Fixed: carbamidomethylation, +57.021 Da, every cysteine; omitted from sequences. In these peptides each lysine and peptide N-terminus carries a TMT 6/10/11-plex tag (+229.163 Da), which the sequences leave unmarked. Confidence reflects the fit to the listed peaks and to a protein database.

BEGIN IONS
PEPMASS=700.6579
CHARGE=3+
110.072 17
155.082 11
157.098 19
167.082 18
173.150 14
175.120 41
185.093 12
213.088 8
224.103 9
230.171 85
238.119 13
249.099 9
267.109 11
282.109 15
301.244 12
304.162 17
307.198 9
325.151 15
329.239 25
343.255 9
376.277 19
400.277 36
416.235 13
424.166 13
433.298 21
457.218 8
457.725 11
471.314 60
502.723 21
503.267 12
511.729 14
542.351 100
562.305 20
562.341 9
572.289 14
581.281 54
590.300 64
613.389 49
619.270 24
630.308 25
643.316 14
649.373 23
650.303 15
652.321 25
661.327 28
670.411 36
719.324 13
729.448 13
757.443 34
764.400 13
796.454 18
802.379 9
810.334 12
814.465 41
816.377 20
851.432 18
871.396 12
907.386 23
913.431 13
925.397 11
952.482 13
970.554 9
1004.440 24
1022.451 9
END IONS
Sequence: VAAAAGSGPSPPCS[Phospho]PGHDR 90%; alternatively VAAAAGSGPS[Phospho]PPCSPGHDR 5%
Localization is not certain.
Molecular formula: C81[13C]4H136N26[15N]O31PS; Share of listed intensity explained: 55%; Protein's organism: Mus musculus
Fragment assignments (top candidate): 110.072 (imm H), 155.082 (internal GP), 157.098 (internal PS-CO), 167.082 (internal PS-H2O), 175.120 (y1), 185.093 (internal PS), 230.171 (whole tag), 301.244 (a1), 329.239 (b1), 400.277 (b2), 471.314 (b3), 502.723 (y9-H3PO4^2+), 542.351 (b4), 581.281 (y5), 613.389 (b5), 650.303 (y6-H3PO4), 670.411 (b6), 729.448 (a7), 757.443 (b7), 796.454 (b8-H2O), 810.334 (y7-H3PO4), 814.465 (b8), 907.386 (y8-H3PO4), 1004.440 (y9-H3PO4)

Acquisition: The biological material was derived from Mus musculus. Sample details: strain: C57BL/6J; material: pancreatic islets.